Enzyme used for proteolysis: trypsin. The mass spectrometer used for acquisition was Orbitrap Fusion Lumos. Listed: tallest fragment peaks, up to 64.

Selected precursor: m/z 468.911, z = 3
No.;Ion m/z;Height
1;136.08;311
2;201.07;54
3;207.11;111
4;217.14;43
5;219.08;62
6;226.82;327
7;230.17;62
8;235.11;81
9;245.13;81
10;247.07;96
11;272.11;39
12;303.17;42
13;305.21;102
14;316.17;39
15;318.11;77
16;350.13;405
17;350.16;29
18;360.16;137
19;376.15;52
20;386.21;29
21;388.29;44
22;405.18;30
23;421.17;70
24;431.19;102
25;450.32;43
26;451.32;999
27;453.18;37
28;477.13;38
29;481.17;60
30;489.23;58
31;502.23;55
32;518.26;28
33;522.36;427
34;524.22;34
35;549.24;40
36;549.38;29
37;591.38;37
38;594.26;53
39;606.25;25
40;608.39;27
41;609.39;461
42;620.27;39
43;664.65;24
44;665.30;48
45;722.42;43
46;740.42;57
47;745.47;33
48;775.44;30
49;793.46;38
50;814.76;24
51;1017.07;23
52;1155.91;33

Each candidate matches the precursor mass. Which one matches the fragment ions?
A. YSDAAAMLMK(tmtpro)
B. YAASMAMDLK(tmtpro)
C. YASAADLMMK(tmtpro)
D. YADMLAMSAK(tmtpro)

Option D. b and y ion matches: 1 for A, 3 for B, 2 for C and 9 for D.

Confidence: 99%
Peak identities:
* 451.32 = y(1)
* 609.39 = y(3)
* 522.36 = y(2)
* 350.13 = b(3)
* 136.08 = immonium Y
* 360.16 = int. DML
* 207.11 = a(2)
* 305.21 = whole tag
* 431.19 = int. ADML
* 247.07 = int. DM
* 245.13 = int. ML
* 235.11 = b(2)
* 318.11 = int. ADM
* 219.08 = int. MS
* 481.17 = b(4)
* 740.42 = y(4)
* 201.07 = int. MS-H2O
* 594.26 = b(5)
* 665.30 = b(6)
* 217.14 = int. ML-CO
* 722.42 = y(4)-H2O
* 316.17 = int. MLA
* 591.38 = y(3)-H2O
* 453.18 = a(4)